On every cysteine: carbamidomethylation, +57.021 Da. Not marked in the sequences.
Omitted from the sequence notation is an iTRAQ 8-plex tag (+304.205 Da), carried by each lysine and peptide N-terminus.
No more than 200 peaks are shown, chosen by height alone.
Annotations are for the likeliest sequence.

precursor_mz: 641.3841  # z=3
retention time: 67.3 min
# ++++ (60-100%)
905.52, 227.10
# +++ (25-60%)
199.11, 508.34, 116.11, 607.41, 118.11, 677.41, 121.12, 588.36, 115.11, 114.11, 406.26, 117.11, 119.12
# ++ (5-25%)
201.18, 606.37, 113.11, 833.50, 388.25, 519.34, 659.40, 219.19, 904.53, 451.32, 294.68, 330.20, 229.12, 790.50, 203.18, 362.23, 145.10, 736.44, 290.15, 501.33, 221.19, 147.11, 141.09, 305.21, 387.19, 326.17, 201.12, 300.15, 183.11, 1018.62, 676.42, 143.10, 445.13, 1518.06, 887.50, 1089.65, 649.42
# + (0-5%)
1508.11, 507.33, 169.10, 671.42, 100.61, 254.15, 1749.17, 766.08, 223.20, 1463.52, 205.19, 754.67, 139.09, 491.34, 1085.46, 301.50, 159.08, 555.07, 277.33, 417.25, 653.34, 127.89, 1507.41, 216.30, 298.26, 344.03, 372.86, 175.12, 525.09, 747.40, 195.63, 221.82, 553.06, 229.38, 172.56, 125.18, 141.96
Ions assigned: [(451.32, "y1"), (508.34, "y2"), (607.41, "y3"), (736.44, "y4"), (833.50, "y5"), (417.25, "y5++"), (904.53, "y6"), (406.26, "b1"), (519.34, "b2"), (606.37, "b3"), (677.41, "b4"), (790.50, "b5"), (905.52, "b6"), (1018.62, "b7"), (1089.65, "b8"), (501.33, "b2-H2O"), (588.36, "b3-H2O"), (659.40, "b4-H2O"), (887.50, "b6-H2O"), (649.42, "a4"), (159.08, "internal SA"), (169.10, "internal AP"), (183.11, "internal IS-H2O"), (199.11, "internal PE-CO"), (201.12, "internal IS"), (227.10, "internal PE"), (229.12, "internal LD"), (300.15, "internal ALD"), (326.17, "internal PEV"), (387.19, "internal SALD"), (305.21, "cleaved tag"), (113.11, "reporter"), (114.11, "reporter"), (115.11, "reporter"), (116.11, "reporter"), (117.11, "reporter"), (118.11, "reporter"), (119.12, "reporter"), (121.12, "reporter")]
Candidate sequences: {"TISALDLAPEVGK": "firm, 99%"}
Chemical formula: C72[13C]14H148N20[15N]2O26; Theoretical neutral mass: 1921.1346 Da; Bonds covered: 12 of 12; Precursor neutral mass: 1921.130 Da; Stretches of unproven order: none

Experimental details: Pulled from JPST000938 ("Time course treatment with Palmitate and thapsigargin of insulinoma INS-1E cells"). The specimen is from Rattus rattus. Experimental condition: material: INS-1E insulinoma cells; strain: INS-1E. The proteins underwent trypsin digestion. The spectra come from LTQ Orbitrap Velos, and fragmentation was by HCD.